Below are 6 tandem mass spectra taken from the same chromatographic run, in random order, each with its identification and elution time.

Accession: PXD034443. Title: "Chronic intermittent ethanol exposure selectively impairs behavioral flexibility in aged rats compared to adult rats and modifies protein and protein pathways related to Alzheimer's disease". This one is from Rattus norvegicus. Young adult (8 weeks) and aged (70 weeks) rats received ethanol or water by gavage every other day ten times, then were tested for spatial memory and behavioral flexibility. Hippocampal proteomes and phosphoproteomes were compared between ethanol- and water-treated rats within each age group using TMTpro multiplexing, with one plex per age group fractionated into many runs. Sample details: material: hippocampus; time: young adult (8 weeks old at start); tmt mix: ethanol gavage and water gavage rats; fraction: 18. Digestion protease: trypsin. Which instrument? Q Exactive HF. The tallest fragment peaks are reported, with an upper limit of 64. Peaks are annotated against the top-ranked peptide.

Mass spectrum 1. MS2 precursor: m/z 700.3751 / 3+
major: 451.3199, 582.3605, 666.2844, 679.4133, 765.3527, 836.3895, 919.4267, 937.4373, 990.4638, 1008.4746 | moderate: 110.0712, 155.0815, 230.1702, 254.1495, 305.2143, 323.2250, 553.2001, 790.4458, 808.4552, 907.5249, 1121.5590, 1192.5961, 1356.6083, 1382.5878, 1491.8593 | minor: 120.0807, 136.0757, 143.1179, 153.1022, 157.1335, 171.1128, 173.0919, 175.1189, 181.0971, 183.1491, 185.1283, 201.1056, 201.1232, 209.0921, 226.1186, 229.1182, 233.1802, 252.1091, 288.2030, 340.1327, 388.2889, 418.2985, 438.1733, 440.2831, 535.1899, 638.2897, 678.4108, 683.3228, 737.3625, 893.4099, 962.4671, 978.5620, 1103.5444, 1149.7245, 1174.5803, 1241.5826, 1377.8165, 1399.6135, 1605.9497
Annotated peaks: 451.3199 (y1+ +K[TMTpro]), 582.3605 (y2+ +M), 679.4133 (y3+ +P), 808.4552 (y4+ +E), 907.5249 (y5+ +V), 978.5620 (y6+ +A), 252.1091 (b2+ +HN), 438.1733 (b4+ +AD), 553.2001 (b5+ +D), 666.2844 (b6+ +I), 765.3527 (b7+ +V), 836.3895 (b8+ +A), 937.4373 (b9+ +T), 1008.4746 (b10+ +A), 1121.5590 (b11+ +L), 1192.5961 (b12+ +A), 790.4458 (y4-H2O+), 535.1899 (b5-H2O+), 919.4267 (b9-H2O+), 990.4638 (b10-H2O+), 1103.5444 (b11-H2O+), 1174.5803 (b12-H2O+), 638.2897 (a6+), 737.3625 (a7+), 143.1179 (int. VA-CO), 155.0815 (int. AT-H2O), 157.1335 (int. AL-CO), 171.1128 (int. VA), 173.0919 (int. AT), 185.1283 (int. AL), 201.1232 (int. DI-CO), 229.1182 (int. DI), 110.0712 (imm H), 305.2143 (tag ion)
Assignment: HNADDIVATALAVEPMK[TMTpro] (99%)
RT (min): 75.0

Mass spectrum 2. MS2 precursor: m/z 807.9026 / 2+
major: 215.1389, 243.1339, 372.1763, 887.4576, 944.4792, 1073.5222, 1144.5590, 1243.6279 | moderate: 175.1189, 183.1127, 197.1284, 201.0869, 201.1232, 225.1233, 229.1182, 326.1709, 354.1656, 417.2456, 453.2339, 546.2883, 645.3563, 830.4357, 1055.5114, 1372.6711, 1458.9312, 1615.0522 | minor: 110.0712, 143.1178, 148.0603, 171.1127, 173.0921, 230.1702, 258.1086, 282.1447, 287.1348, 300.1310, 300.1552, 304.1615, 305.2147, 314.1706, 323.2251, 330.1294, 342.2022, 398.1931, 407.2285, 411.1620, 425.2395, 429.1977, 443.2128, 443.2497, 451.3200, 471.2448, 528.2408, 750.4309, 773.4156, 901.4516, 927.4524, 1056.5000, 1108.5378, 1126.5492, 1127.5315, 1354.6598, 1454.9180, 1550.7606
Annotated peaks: 175.1189 (y1+ +R), 304.1615 (y2+ +E), 417.2456 (y3+ +L), 546.2883 (y4+ +E), 645.3563 (y5+ +V), 773.4156 (y6+ +Q), 830.4357 (y7+ +G), 887.4576 (y8+ +G), 944.4792 (y9+ +G), 1073.5222 (y10+ +E), 1144.5590 (y11+ +A), 1243.6279 (y12+ +V), 1372.6711 (y13+ +E), 243.1339 (b2+ +EL), 372.1763 (b3+ +E), 471.2448 (b4+ +V), 287.1348 (y2-NH3+), 927.4524 (y9-NH3+), 1055.5114 (y10-H2O+), 1056.5000 (y10-NH3+), 1126.5492 (y11-H2O+), 1127.5315 (y11-NH3+), 1354.6598 (y13-H2O+), 225.1233 (b2-H2O+), 354.1656 (b3-H2O+), 453.2339 (b4-H2O+), 215.1389 (a2+), 443.2497 (a4+), 143.1178 (int. VA-CO), 171.1127 (int. VA), 173.0921 (int. AE-CO), 201.0869 (int. AE), 201.1232 (int. EV-CO), 229.1182 (int. EV), 258.1086 (int. AEG), 282.1447 (int. EVA-H2O), 300.1310 (int. GGGQ), 300.1552 (int. EVA), 342.2022 (int. LEV), 429.1977 (int. EVAE)
Assignment: ELEVAEGGGQVELER (99%)
RT (min): 48.5

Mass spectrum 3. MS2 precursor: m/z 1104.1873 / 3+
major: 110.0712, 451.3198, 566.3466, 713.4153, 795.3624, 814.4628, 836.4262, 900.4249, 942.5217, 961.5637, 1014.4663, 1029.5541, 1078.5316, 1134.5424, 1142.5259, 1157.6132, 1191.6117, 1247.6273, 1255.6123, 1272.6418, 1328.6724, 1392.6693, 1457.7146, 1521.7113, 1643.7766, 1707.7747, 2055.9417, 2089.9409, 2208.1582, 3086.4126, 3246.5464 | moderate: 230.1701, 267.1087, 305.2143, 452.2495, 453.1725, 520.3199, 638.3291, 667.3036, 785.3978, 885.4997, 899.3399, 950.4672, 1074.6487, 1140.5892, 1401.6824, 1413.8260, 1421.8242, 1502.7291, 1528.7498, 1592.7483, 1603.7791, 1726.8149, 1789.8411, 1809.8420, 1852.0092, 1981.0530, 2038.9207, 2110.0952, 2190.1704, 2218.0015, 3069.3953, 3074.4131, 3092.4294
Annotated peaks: 451.3198 (y1+ +K[TMTpro]), 566.3466 (y2+ +D), 713.4153 (y3+ +F), 814.4628 (y4+ +T), 885.4997 (y5+ +A), 942.5217 (y6+ +G), 1029.5541 (y7+ +S), 1157.6132 (y8+ +Q), 1272.6418 (y9+ +D), 1401.6824 (y10+ +E), 1502.7291 (y11+ +T), 1603.7791 (y12+ +T), 1789.8411 (y14+ +AD), 2055.9417 (y16+ +HE), 452.2495 (b1+ +[TMTpro]-M[Oxidation]), 638.3291 (b2+ +W), 785.3978 (b3+ +F), 900.4249 (b4+ +D), 1014.4663 (b5+ +N), 1142.5259 (b6+ +Q), 1255.6123 (b7+ +I), 1392.6693 (b8+ +H), 1521.7113 (b9+ +E), 1592.7483 (b10+ +A), 1707.7747 (b11+ +D), 2038.9207 (b14+ +TTE), 1140.5892 (y8-NH3+), 836.4262 (b4-CH4SO+), 950.4672 (b5-CH4SO+), 1078.5316 (b6-CH4SO+), 1191.6117 (b7-CH4SO+), 1328.6724 (b8-CH4SO+), 1457.7146 (b9-CH4SO+), 1528.7498 (b10-CH4SO+), 1643.7766 (b11-CH4SO+), 2089.9409 (b15-CH4SO+), 2218.0015 (b16-CH4SO+), 267.1087 (int. HE), 453.1725 (int. HEAD), 110.0712 (imm H), 305.2143 (tag ion)
Assignment: [TMTpro]-M[Oxidation]WFDNQIHEADTTEDQSGATFDK[TMTpro] (98%)
RT (min): 68.1

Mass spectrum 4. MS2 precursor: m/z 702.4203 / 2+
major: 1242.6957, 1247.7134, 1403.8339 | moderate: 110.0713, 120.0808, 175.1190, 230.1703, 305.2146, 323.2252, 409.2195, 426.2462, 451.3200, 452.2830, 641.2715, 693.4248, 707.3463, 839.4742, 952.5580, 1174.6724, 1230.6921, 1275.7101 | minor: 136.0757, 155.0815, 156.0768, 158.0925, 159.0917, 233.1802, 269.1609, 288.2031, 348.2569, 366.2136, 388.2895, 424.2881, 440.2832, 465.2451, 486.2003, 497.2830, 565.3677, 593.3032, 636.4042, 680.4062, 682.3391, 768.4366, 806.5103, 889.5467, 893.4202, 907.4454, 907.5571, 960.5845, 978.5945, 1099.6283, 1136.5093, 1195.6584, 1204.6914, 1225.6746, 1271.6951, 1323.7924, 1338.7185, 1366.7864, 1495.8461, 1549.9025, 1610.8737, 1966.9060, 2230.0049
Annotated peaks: 175.1190 (y1+ +R), 426.2462 (y4+ +PPG), 497.2830 (y5+ +A), 768.4366 (y8+ +GIT), 839.4742 (y9+ +A), 952.5580 (y10+ +I), 452.2830 (b1+ +[TMTpro]-F), 565.3677 (b2+ +I), 636.4042 (b3+ +A), 693.4248 (b4+ +G), 806.5103 (b5+ +I), 907.5571 (b6+ +T), 978.5945 (b7+ +A), 158.0925 (y1-NH3+), 409.2195 (y4-NH3+), 889.5467 (b6-H2O+), 960.5845 (b7-H2O+), 424.2881 (a1+), 1403.8339 (prec+), 120.0808 (imm F), 305.2146 (tag ion)
Assignment: [TMTpro]-FIAGITAPPGR (99%)
RT (min): 68.9

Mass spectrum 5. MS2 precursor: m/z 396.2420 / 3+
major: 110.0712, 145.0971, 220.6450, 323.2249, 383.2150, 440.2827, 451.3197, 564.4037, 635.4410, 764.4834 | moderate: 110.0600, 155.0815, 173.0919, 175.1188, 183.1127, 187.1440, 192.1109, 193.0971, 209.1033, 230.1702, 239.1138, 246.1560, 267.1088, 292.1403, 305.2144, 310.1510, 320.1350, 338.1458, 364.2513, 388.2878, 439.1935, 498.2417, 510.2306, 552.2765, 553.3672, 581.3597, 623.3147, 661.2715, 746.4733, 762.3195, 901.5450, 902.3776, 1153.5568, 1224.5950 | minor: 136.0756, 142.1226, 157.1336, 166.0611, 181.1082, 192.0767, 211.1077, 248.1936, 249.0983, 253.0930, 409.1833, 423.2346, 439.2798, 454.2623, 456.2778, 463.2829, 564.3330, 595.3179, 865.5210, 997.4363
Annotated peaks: 451.3197 (y1+ +K[TMTpro]), 564.4037 (y2+ +L), 635.4410 (y3+ +A), 764.4834 (y4+ +E), 901.5450 (y5+ +H), 423.2346 (b4+), 552.2765 (b5+ +E), 623.3147 (b6+ +A), 746.4733 (y4-H2O+), 187.1440 (a2+), 595.3179 (a6+), 292.1403 (int. TAH-H2O), 310.1510 (int. TAH), 320.1350 (int. AHE-H2O), 338.1458 (int. AHE), 409.1833 (int. AHEA), 439.1935 (int. TAHE), 110.0712 (imm H), 305.2144 (tag ion)
Assignment: ITAHEALK[TMTpro] (99%)
RT (min): 27.0

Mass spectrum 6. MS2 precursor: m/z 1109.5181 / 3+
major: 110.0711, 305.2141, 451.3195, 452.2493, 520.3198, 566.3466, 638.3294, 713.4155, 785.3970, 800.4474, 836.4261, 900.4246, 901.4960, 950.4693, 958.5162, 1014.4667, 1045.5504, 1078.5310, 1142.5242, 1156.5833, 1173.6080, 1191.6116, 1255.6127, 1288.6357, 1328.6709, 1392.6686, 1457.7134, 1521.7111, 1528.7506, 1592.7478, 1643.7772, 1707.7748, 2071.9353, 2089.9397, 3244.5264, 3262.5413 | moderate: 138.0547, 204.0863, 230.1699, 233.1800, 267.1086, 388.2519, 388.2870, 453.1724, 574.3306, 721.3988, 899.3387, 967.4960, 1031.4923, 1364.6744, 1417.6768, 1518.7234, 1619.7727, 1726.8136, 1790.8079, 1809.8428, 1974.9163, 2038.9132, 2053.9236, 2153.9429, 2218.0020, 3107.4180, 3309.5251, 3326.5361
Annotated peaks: 451.3195 (y1+ +K[TMTpro]), 566.3466 (y2+ +D), 713.4155 (y3+ +F), 800.4474 (y4+ +S), 901.4960 (y5+ +T), 958.5162 (y6+ +G), 1045.5504 (y7+ +S), 1173.6080 (y8+ +Q), 1288.6357 (y9+ +D), 1417.6768 (y10+ +E), 1518.7234 (y11+ +T), 1619.7727 (y12+ +T), 2071.9353 (y16+), 452.2493 (b1+ +[TMTpro]-M[Oxidation]), 638.3294 (b2+ +W), 785.3970 (b3+ +F), 900.4246 (b4+ +D), 1014.4667 (b5+ +N), 1142.5242 (b6+ +Q), 1255.6127 (b7+ +I), 1392.6686 (b8+ +H), 1521.7111 (b9+ +E), 1592.7478 (b10+ +A), 1707.7748 (b11+ +D), 2038.9132 (b14+ +TTE), 2153.9429 (b15+ +D), 1156.5833 (y8-NH3+), 2053.9236 (y16-H2O+), 574.3306 (b2-CH4SO+), 721.3988 (b3-CH4SO+), 836.4261 (b4-CH4SO+), 950.4693 (b5-CH4SO+), 1078.5310 (b6-CH4SO+), 1191.6116 (b7-CH4SO+), 1328.6709 (b8-CH4SO+), 1457.7134 (b9-CH4SO+), 1528.7506 (b10-CH4SO+), 1643.7772 (b11-CH4SO+), 1790.8079 (b12-H2O+), 1974.9163 (b14-CH4SO+), 2089.9397 (b15-CH4SO+), 2218.0020 (b16-CH4SO+), 1364.6744 (a8+), 3326.5361 (prec+), 267.1086 (int. HE), 453.1724 (int. HEAD), 110.0711 (imm H), 305.2141 (tag ion)
Assignment: [TMTpro]-M[Oxidation]WFDNQIHEADTTEDQSGTSFDK[TMTpro] (95%); [TMTpro]-MW[Oxidation]FDNQIHEADTTEDQSGTSFDK[TMTpro] (5%)
RT (min): 66.8